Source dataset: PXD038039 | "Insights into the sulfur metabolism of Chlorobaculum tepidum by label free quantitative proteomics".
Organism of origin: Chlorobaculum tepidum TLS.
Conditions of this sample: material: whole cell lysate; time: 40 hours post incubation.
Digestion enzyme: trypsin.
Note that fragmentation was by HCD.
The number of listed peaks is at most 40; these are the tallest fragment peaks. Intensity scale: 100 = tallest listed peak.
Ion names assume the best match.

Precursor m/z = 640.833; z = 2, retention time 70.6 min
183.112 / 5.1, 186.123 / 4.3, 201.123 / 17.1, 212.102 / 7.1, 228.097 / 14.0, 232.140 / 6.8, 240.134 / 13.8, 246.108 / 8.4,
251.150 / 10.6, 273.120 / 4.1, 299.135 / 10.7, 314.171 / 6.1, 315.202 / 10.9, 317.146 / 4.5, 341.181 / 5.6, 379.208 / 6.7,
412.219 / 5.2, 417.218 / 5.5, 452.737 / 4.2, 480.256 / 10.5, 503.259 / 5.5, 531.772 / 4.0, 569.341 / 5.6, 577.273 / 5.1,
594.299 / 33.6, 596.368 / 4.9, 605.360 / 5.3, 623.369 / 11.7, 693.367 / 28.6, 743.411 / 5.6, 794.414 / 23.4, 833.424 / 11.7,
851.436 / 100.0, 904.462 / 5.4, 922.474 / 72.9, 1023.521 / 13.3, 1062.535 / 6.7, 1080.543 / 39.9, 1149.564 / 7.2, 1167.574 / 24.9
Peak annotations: 232.140 y2 +GR | 379.208 y3 +F | 480.256 y4 +T | 594.299 y5 +N | 693.367 y6 +V | 794.414 y7 +T | 851.436 y8 +G | 922.474 y9 +A | 1023.521 y10 +T | 1080.543 y11 +G | 1167.574 y12 +S | 201.123 b2 +LS | 577.273 y5-NH3 | 833.424 y8-H2O | 417.218 y8-H2O²⁺ | 904.462 y9-H2O | 452.737 y9-H2O²⁺ | 503.259 y10-H2O²⁺ | 1062.535 y11-H2O | 531.772 y11-H2O²⁺ | 1149.564 y12-H2O | 183.112 b2-H2O | 240.134 b3-H2O | 341.181 b4-H2O | 412.219 b5-H2O | 228.097 SGT-H2O internal | 246.108 SGT internal | 317.146 SGTA internal
Peptide: LSGTAGTVNTFGR
Estimated confidence: very high
Formula: C54H89N17O19 | Intensity explained: 85% | Protein's organism: Chlorobaculum tepidum